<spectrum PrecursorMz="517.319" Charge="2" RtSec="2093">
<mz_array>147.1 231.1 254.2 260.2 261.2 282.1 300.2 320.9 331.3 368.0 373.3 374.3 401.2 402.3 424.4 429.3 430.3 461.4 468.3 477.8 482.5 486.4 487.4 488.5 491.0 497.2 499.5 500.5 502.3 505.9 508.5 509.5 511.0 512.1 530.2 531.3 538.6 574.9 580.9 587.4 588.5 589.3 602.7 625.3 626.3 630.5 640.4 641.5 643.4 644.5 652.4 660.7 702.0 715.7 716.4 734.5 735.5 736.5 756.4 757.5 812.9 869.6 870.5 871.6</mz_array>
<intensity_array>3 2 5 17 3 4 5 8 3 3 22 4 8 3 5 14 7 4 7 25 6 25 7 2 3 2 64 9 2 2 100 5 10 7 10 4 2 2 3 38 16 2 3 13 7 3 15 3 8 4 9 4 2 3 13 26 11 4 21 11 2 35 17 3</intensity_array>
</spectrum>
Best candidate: EGIFTIILK 0.99
PTMs: none
Formula: C50H84N10O13
Share of listed intensity explained: 60%
Assigned peaks:
y1 147.1
y2 260.2
b3-H2O 282.1
b3 300.2
y3 373.3
y3 13C 374.3
b4-H2O 429.3
y4 486.4
y4 13C 487.4
parent-H2O^2 508.5
b5-H2O 530.2
b5-H2O 13C 531.3
y5 587.4
y5 13C 588.5
b6-H2O 643.4
b6-H2O 13C 644.5
y6-H2O 716.4
y6 734.5
y6 13C 735.5
b7-H2O 756.4
b7-H2O 13C 757.5
b8-H2O 869.6
b8-H2O 13C 870.5

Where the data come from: The sample was taken from Eubacterium limosum. Protease: trypsin. Analysis was carried out on Orbitrap Fusion. Fragment masses are of low resolution, good to about 0.5 m/z.